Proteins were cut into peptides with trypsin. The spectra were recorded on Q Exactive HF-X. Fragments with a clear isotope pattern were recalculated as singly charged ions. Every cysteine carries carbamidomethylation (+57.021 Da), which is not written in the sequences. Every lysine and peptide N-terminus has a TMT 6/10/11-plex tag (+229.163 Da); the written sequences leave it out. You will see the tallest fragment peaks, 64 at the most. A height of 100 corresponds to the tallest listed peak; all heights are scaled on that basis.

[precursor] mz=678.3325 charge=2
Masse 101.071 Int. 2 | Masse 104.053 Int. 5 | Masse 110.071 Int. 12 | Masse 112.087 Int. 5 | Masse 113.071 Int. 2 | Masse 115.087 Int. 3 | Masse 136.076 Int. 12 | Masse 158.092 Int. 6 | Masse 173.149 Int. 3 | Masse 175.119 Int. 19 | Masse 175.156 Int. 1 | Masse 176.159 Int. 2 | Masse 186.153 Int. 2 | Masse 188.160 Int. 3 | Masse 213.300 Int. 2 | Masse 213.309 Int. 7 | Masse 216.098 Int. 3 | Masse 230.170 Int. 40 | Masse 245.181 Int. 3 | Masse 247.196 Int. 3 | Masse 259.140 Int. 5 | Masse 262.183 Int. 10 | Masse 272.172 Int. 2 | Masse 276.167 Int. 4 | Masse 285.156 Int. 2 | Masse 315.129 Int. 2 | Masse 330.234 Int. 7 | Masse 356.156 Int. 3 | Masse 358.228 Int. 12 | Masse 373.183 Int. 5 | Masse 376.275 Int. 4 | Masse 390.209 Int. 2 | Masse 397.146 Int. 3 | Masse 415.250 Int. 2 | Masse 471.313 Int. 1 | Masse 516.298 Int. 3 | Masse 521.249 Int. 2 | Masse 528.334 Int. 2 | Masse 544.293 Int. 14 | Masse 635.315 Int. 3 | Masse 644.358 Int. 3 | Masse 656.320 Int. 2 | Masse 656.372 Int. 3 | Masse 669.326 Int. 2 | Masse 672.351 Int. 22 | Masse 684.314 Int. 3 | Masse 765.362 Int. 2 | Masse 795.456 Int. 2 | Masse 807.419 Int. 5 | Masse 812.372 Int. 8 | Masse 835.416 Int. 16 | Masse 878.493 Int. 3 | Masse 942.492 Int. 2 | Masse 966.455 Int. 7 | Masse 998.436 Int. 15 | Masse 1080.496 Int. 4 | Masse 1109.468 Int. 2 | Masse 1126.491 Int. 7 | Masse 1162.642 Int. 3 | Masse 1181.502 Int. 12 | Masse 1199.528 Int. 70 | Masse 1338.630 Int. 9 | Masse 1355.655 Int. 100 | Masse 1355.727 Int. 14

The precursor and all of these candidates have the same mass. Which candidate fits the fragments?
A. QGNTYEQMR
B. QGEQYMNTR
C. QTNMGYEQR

B - QGEQYMNTR. Matched b and y ion counts: 4 for A, 14 for B and 3 for C.

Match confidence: very high, 99%
Ion assignments:
101.071: imm. Q
104.053: imm. M
112.087: imm. R-17
136.076: imm. Y
158.092: y1-17
175.119: y1
230.170: whole tag
259.140: y2-17
276.167: y2
315.129: GEQ internal
330.234: a1
358.228: b1
373.183: y3-17
390.209: y3
415.250: b2
516.298: a3
521.249: y4
544.293: b3
644.358: a4
669.326: parent-18(2+)
672.351: b4
684.314: y5
807.419: a5
812.372: y6
835.416: b5
966.455: b6
998.436: y8
1080.496: b7
1355.655: parent